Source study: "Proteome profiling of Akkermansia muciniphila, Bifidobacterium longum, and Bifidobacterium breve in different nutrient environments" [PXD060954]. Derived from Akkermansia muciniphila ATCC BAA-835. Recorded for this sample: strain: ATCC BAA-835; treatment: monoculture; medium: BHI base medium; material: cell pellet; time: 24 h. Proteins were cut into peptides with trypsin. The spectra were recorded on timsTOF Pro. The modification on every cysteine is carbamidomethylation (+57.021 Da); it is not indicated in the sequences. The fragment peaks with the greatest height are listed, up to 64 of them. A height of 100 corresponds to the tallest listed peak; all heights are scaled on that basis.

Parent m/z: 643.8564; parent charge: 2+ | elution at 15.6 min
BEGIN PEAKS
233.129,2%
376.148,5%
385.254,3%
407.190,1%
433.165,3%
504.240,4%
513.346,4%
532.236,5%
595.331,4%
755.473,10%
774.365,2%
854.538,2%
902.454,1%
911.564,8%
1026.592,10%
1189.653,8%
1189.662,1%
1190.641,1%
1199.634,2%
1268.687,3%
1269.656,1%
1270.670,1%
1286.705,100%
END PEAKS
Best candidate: PYDGVLEKPLR
Confidence in the match: near certain, 99%
Next best: none
Chemical formula: C59H95N15O17
Theoretical neutral mass: 1285.7030 Da
Precursor mass error: -3.7 ppm
Share of listed intensity explained: 90%
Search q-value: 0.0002
Neutral mass: 1285.698 Da
Specificity: one end was not made by the enzyme
Stretches of unproven order: L6-E7, P9-R11
Peak assignments:
233.129 → a2
376.148 → b3
385.254 → y3
433.165 → b4
504.240 → a5
513.346 → y4
532.236 → b5
595.331 → y10++
755.473 → y6
774.365 → b7
854.538 → y7
902.454 → b8
911.564 → y8
1026.592 → y9
1189.662 → y10
1286.705 → precursor